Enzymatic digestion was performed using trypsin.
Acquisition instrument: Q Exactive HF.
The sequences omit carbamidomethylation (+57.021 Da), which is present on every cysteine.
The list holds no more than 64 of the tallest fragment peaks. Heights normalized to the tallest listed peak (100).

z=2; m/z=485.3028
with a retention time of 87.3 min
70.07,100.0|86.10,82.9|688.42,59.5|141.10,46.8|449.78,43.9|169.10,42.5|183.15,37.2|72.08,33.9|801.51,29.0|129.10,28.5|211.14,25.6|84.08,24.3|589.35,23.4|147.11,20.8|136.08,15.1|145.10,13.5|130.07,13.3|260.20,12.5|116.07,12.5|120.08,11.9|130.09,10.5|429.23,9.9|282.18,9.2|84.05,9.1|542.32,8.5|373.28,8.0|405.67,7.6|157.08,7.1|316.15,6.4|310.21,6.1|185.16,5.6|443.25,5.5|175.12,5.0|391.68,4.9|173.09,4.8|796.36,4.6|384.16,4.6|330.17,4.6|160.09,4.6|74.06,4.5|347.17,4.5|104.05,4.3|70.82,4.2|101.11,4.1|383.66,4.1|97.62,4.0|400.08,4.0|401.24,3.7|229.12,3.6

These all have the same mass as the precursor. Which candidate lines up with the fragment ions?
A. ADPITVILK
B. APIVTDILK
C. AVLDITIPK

APIVTDILK (B). Counting the matched b and y ions gives 4 for A, 9 for B and 2 for C.

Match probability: 0.99
Peak labels: y1 (147.11) | y2 (260.20) | y3 (373.28) | y5 (589.35) | y6 (688.42) | y7 (801.51) | y8^2 (449.78) | b2 (169.10) | b3 (282.18) | y1-H2O (129.10) | y1-NH3 (130.09) | a2 (141.10) | internal PI-CO (183.15) | internal PI (211.14) | internal DI (229.12) | internal PIV (310.21) | internal VTD (316.15) | internal TDI (330.17) | internal IVTD (429.23) | internal TDIL (443.25) | Imm-P (70.07) | Imm-V (72.08) | Imm-T (74.06) | Imm-K-NH3 (84.08) | Imm-L/I (86.10) | Imm-K (101.11)